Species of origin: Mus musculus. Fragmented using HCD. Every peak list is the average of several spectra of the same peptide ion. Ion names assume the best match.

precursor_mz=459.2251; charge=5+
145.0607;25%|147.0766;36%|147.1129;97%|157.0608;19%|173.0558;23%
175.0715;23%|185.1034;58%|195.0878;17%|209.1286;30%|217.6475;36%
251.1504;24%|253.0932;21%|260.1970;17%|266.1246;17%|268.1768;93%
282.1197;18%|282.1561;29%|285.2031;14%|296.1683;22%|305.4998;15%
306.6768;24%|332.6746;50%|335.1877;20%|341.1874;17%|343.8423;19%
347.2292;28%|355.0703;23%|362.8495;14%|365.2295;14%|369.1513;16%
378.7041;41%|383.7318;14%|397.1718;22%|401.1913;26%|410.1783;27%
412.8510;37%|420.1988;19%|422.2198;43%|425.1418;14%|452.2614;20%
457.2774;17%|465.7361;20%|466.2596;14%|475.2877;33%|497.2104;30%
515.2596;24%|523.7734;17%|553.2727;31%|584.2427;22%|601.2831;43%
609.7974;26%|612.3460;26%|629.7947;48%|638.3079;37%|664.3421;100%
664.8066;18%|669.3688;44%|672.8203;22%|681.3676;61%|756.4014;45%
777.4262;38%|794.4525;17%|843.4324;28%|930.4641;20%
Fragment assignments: y1 (147.11), y2 (260.20), y3 (347.23), y4 (475.29), y5 (612.35), y5²⁺ (306.68), y6 (669.37), y6²⁺ (335.19), y7 (756.40), y7²⁺ (378.70), y8 (843.43), y8²⁺ (422.22), y9 (930.46), y9²⁺ (465.74), b2 (285.20), b6 (681.37), b6²⁺ (341.19), b7 (794.45), b8²⁺ (466.26), b9²⁺ (523.77), b11²⁺ (609.80), b12²⁺ (638.31), y4-H2O (457.28), b2-NH3 (268.18), b3-NH3 (365.23), b6-NH3 (664.34), b6-NH3²⁺ (332.67), b7-NH3 (777.43), b9-NH3²⁺ (515.26), b11-NH3²⁺ (601.28), b12-NH3²⁺ (629.79), b13-H2O²⁺ (672.82), internal GS (145.06), internal SS-CO (147.08), internal SS-H2O (157.06), internal DG (173.06), internal SS (175.07), internal GH (195.09), internal IH (251.15), internal HD (253.09), internal HQ (266.12), internal SGH (282.12), internal SSGH (369.15), internal PPSD (397.17), internal SGHQ (410.18), internal HDGD (425.14)
Sequences that fit:
1. KRPPSDIHDGDGSSSSGHQSLK, 99%
Modifications: none
Matched intensity: 76%
Protein: Regulator of G-protein signaling 10 (Rgs10, Q9CQE5)
Species: Mus musculus
Order taken from the database: K1-R2, P3-D6, G10-D11